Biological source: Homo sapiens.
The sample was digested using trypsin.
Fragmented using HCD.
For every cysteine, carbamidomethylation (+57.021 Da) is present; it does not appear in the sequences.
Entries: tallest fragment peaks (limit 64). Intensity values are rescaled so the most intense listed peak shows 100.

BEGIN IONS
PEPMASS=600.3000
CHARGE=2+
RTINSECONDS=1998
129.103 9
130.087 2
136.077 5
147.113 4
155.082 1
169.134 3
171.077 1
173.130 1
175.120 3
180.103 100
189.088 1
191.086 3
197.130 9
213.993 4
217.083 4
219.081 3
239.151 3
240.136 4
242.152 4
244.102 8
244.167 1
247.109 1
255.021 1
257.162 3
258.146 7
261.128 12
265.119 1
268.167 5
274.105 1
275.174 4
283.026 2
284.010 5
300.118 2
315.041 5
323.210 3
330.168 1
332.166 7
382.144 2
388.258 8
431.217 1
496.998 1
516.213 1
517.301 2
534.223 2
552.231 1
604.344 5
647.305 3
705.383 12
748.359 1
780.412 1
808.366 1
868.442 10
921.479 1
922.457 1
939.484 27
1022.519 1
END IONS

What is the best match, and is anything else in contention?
{"LM(ox)AYTSELQK": "highly likely"}

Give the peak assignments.
129.103 = y1-18, 130.087 = y1-17, 136.077 = imm. Y, 147.113 = y1, 197.130 = b2-64, 257.162 = y2-18, 258.146 = y2-17, 261.128 = b2, 268.167 = b3-64, 275.174 = y2, 330.168 = int(SEL), 332.166 = b3, 382.144 = int(M(ox)AY), 388.258 = y3, 431.217 = int(TSEL), 517.301 = y4, 705.383 = y6, 748.359 = b7-64, 868.442 = y7, 921.479 = y8-18, 922.457 = y8-17, 939.484 = y8, 1022.519 = y9-64

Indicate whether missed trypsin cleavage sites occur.
No, none.

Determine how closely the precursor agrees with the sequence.
theoretical_mz=600.3025; error=-4.1 ppm.